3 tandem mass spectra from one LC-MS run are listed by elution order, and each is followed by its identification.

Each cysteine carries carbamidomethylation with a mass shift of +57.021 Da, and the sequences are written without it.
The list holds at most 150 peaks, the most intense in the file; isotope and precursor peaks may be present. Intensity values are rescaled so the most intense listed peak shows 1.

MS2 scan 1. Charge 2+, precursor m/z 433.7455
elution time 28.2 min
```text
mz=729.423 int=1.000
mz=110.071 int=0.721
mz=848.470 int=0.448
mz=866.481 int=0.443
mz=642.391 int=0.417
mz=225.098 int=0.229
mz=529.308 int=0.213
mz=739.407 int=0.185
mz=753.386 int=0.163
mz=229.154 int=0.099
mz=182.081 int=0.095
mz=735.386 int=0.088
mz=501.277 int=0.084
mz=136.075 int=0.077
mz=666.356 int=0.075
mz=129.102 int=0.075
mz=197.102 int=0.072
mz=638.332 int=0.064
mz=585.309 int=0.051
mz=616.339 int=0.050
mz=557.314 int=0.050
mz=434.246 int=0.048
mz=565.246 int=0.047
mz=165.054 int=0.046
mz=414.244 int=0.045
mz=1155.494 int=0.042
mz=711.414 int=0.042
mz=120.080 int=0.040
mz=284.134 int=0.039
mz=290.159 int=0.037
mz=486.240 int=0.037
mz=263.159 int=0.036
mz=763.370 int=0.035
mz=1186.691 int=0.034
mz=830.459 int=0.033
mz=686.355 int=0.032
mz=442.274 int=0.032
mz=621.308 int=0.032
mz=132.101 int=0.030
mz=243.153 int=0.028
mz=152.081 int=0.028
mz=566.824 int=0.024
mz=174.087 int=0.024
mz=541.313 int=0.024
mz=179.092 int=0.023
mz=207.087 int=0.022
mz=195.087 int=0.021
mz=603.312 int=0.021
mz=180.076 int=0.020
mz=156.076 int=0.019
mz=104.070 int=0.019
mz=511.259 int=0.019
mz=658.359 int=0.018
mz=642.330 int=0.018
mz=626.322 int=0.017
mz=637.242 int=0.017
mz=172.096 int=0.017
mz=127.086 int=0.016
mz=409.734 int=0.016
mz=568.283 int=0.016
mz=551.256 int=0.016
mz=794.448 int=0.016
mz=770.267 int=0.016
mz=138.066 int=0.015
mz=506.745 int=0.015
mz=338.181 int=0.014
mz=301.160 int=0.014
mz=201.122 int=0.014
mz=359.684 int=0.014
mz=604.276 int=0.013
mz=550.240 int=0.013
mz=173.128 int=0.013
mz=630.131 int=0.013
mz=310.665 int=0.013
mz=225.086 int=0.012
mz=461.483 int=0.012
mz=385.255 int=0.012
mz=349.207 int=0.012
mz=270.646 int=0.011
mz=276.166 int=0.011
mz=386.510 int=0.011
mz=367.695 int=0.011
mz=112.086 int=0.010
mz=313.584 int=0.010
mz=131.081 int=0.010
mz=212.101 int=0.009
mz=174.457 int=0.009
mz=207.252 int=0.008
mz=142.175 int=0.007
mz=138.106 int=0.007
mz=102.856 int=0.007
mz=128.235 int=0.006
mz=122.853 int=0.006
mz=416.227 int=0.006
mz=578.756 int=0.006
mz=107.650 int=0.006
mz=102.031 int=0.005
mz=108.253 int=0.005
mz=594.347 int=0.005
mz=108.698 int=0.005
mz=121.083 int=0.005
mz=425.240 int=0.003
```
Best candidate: HSLSGRPL
Estimated confidence: 98%
Lower-ranked matches: -
Calculated mass: 865.4770 Da
Source protein: Heterogeneous nuclear ribonucleoprotein M (HNRNPM, P52272)
Observed mass: 865.476 Da
Annotation: 132.101 y1+, 229.154 y2+, 385.255 y3+, 442.274 y4+, 529.308 y5+, 642.391 y6+, 729.423 y7+, 225.098 b2+, 338.181 b3+, 638.332 b6+, 735.386 b7+, 711.414 y7-H2O+, 207.087 b2-H2O+, 621.308 b6-NH3+, 310.665 b6-H2O++, 359.684 b7-NH3++, 197.102 a2+, 866.481 parent+, 173.128 internal SL-CO, 201.122 internal SL, 301.160 internal SGR, 414.244 internal LSGR, 110.071 immonium H, 112.086 immonium R-NH3

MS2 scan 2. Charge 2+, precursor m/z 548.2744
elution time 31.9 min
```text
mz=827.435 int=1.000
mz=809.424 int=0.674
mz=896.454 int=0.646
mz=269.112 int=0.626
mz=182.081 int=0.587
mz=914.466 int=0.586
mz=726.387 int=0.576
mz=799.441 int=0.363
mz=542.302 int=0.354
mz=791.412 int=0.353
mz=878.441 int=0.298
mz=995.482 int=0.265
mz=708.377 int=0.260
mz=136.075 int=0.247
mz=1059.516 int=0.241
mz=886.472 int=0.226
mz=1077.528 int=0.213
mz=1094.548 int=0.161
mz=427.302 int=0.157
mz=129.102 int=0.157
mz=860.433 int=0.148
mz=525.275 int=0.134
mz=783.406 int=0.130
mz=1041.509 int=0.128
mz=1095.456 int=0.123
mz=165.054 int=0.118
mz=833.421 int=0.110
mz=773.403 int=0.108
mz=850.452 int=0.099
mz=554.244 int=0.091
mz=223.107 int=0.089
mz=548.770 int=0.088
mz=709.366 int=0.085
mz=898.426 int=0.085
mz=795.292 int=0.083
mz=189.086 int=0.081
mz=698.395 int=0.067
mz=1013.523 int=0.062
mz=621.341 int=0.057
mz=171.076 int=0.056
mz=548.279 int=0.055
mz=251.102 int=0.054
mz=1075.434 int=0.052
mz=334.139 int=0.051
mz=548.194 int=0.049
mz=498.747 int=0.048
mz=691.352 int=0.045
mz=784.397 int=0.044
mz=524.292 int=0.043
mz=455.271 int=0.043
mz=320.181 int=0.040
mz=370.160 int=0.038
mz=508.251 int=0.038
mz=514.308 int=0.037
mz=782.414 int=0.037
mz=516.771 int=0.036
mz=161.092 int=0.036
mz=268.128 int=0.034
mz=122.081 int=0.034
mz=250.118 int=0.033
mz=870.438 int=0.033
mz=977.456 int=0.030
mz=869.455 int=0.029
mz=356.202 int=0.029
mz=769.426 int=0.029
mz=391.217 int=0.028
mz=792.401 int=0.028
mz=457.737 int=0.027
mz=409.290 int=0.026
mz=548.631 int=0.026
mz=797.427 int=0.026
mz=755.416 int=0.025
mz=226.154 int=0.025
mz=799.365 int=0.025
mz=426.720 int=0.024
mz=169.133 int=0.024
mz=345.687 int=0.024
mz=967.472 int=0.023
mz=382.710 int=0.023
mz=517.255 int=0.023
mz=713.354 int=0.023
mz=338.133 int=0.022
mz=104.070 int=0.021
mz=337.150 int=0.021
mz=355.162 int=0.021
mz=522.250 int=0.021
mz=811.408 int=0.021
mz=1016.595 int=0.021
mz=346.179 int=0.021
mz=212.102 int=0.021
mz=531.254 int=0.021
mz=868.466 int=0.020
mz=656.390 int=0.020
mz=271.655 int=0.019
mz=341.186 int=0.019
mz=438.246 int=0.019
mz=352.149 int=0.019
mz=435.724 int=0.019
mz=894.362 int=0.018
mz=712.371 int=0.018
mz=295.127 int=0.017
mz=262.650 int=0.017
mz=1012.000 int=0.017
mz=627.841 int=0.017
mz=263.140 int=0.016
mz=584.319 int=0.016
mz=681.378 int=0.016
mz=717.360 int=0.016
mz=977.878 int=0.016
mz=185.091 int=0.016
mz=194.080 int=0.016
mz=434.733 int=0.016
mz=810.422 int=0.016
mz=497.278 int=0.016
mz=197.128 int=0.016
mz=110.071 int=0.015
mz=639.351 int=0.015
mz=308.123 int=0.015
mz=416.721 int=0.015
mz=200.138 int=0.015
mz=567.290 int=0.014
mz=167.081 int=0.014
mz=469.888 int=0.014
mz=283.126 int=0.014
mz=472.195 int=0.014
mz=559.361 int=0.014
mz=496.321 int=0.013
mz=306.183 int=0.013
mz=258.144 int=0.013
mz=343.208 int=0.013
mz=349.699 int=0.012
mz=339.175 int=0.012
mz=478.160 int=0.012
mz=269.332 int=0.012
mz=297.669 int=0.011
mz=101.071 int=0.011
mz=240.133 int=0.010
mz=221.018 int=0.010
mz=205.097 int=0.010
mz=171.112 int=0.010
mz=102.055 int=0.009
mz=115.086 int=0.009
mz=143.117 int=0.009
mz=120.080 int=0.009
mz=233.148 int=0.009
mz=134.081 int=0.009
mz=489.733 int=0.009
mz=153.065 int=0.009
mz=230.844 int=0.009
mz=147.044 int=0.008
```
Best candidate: QARVSPSTSY
Estimated confidence: 99%
Lower-ranked matches: -
Calculated mass: 1094.5356 Da
Source protein: Mini-chromosome maintenance complex-binding protein (MCMBP, Q9BTE3)
Observed mass: 1094.534 Da
Annotation: 182.081 y1+, 269.112 y2+, 370.160 y3+, 554.244 y5+, 967.472 y9+, 356.202 b3+, 455.271 b4+, 542.302 b5+, 271.655 b5++, 639.351 b6+, 320.181 b6++, 726.387 b7+, 827.435 b8+, 914.466 b9+, 457.737 b9++, 251.102 y2-H2O+, 352.149 y3-H2O+, 878.441 y8-H2O+, 339.175 b3-NH3+, 438.246 b4-NH3+, 524.292 b5-H2O+, 525.275 b5-NH3+, 262.650 b5-H2O++, 263.140 b5-NH3++, 621.341 b6-H2O+, 708.377 b7-H2O+, 709.366 b7-NH3+, 809.424 b8-H2O+, 101.071 a1+, 514.308 a5+, 698.395 a7+, 799.441 a8+, 886.472 a9+, 161.092 internal ST-CO, 167.081 internal SP-H2O, 171.076 internal ST-H2O, 185.091 internal SP, 189.086 internal ST, 343.208 internal RVS, 136.075 immonium Y, 810.422 b8-H2O+ isotope

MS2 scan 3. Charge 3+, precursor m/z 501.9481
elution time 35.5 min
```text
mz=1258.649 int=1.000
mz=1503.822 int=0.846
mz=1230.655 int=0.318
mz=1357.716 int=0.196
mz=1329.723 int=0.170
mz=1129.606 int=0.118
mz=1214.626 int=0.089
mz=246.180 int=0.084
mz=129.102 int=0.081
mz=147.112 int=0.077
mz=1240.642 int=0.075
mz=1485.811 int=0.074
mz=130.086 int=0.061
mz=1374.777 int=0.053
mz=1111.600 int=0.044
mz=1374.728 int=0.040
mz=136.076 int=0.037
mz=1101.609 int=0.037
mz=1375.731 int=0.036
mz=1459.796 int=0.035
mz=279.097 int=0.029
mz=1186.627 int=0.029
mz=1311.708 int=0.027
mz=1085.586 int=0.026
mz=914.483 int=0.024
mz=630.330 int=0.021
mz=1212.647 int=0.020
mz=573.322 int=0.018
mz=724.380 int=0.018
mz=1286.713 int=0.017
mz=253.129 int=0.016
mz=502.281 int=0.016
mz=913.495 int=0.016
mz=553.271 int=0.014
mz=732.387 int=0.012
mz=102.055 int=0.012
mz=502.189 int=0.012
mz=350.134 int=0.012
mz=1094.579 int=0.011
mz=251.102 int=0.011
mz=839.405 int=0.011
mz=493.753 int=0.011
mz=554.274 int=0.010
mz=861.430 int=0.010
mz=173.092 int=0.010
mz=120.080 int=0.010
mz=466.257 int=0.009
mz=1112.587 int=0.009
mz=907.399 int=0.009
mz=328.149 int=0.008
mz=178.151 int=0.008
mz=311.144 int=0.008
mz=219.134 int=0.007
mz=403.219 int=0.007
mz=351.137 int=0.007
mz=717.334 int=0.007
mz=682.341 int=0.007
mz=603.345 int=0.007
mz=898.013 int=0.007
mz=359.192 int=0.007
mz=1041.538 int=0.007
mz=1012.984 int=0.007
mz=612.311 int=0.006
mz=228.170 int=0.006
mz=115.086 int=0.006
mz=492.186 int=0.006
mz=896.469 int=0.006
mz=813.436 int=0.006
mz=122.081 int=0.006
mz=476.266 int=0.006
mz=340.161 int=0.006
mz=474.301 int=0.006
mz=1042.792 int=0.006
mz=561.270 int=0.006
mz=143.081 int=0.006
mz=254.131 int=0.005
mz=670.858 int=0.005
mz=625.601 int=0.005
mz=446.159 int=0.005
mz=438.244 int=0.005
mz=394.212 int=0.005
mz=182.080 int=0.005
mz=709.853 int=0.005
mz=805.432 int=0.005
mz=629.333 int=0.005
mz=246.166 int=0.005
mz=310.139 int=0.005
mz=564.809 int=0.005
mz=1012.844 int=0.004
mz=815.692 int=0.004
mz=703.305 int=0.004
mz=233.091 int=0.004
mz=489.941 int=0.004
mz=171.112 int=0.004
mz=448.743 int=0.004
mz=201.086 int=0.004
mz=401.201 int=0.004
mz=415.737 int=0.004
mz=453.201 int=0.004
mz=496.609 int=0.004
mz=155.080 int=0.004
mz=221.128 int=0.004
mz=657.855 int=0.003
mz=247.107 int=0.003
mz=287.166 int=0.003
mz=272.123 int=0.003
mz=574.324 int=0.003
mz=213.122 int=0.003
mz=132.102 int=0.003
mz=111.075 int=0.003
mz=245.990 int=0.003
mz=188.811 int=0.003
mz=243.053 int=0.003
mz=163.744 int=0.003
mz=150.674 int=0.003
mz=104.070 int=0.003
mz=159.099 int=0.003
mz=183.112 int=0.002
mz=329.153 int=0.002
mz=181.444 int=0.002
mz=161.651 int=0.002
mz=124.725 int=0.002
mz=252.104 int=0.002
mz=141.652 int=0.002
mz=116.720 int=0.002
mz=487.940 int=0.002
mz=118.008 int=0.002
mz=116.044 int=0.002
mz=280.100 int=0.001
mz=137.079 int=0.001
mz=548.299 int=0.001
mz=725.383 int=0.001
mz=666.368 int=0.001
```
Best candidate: EAGFRRLTPTEVK
Estimated confidence: 90%
Lower-ranked matches: -
Calculated mass: 1502.8205 Da
Source protein: Proteasome subunit alpha type-2 (PSMA2, P25787)
Observed mass: 1502.822 Da
Annotation: 147.112 y1+, 246.180 y2+, 476.266 y4+, 573.322 y5+, 287.166 y5++, 1374.777 y12+, 201.086 b2+, 561.270 b5+, 359.192 b6++, 415.737 b7++, 466.257 b8++, 1129.606 b10+, 1258.649 b11+, 1357.716 b12+, 129.102 y1-H2O+, 130.086 y1-NH3+, 228.170 y2-H2O+, 1286.713 y11-NH3+, 813.436 b7-NH3+, 913.495 b8-H2O+, 914.483 b8-NH3+, 1111.600 b10-H2O+, 1112.587 b10-NH3+, 1240.642 b11-H2O+, 102.055 a1+, 173.092 a2+, 1101.609 a10+, 1230.655 a11+, 1329.723 a12+, 1503.822 parent+, 310.139 internal PTE-H2O, 328.149 internal PTE, 120.080 immonium F, 329.153 internal PTE isotope, 574.324 y5+ isotope

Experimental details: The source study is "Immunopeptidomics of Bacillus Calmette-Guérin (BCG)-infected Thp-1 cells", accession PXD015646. Experimental condition: organism: Homo sapiens infected with Mycobacterium bovis BCG; strain: THP-1; material: macrophage-like cells (PMA-differentiated); treatment: infection with BCG-GFP; extract: HLA class I-bound peptides (W6/32 immunoprecipitation); fraction: pooled odd HPLC fractions. Digestion enzyme: none used. Measurements were performed with Orbitrap Fusion Lumos as the instrument.